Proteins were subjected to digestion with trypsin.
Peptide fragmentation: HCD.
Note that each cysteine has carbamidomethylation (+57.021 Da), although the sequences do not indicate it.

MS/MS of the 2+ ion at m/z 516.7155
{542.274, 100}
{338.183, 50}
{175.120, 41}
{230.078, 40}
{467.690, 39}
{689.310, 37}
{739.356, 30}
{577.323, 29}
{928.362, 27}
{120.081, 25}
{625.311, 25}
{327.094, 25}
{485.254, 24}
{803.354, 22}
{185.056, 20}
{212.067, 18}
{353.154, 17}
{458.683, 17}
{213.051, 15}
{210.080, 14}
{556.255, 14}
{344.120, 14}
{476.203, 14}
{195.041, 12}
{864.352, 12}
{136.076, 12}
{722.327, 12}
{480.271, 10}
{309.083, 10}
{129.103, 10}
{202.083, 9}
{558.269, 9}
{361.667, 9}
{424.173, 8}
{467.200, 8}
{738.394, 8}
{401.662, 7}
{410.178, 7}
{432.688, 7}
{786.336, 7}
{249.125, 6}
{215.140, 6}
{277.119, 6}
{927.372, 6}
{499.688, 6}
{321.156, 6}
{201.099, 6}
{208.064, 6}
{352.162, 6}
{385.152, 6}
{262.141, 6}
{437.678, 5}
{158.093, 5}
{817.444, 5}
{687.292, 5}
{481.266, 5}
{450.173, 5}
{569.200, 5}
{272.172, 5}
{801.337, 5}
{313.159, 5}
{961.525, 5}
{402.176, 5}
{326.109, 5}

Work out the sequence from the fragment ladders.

The precursor at m/z 516.7155 with charge 2+ has a neutral mass of 1031.416 Da.

From a start of water plus a proton (19.018), the y ions read from the C-terminal end:
y1 175.120: +156.102 = R
y2 338.183: +163.063 = Y
y3 485.254: +147.071 = F
y4 542.274: +57.020 = G
y5 689.310: +147.036 = M(+15.99)
y6 803.354: +114.044 = N
Spacing between the final y ion and MH+: 229.07 = a gap consistent with D + N

Here is the b series, read from the N-terminus and starting from a proton (1.007):
b2 230.078: +229.071 = a gap consistent with D + N
b3 344.120: +114.042 = N

Sequence with mass gaps: [gap 229.071]NM(+15.99)GFYR.

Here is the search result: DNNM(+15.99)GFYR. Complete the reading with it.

229.071: DN, 229.070 by calculation
Peptide mass: 1031.413 Da (calculated).

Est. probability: 0.99
Interpreted peaks: 542.27 -> y4, 338.18 -> y2, 175.12 -> y1, 230.08 -> b2, 689.31 -> y5, 739.36 -> y6-CH4SO, 120.08 -> imm F, 625.31 -> y5-CH4SO, 327.09 -> b3-NH3, 485.25 -> y3, 803.35 -> y6, 212.07 -> b2-H2O, 213.05 -> b2-NH3, 344.12 -> b3, 136.08 -> imm Y, 202.08 -> a2, 321.16 -> y2-NH3, 158.09 -> y1-NH3, 402.18 -> y6 2+, 326.11 -> b3-H2O